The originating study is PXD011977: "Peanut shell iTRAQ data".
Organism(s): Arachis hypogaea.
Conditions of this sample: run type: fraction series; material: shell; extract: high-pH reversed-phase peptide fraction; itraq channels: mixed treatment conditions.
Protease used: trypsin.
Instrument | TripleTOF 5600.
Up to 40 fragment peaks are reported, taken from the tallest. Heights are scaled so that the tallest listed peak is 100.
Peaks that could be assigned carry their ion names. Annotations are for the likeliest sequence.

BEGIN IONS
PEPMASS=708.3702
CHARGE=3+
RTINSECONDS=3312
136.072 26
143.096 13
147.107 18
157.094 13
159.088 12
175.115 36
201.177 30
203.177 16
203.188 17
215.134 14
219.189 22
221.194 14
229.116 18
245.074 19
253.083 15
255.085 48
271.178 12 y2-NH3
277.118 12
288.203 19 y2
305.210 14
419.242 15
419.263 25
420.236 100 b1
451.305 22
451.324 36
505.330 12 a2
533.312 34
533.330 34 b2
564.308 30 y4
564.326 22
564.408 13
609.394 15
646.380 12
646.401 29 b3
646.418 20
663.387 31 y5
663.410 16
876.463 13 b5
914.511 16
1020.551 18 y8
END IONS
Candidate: [+304.2054]-DLIN[+0.9840]N[+0.9840]GGLDELVFELR
Est. probability: 90%
PTMs: an iTRAQ 8-plex tag on the N-terminus, deamidation on N4 and deamidation on N5; Molecular formula: C87[13C]7H151N22[15N]O32; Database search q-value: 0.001; Precursor neutral mass: 2122.089 Da; Order taken from the database: G6-L8, D9-L11, F13-E14, L15-R16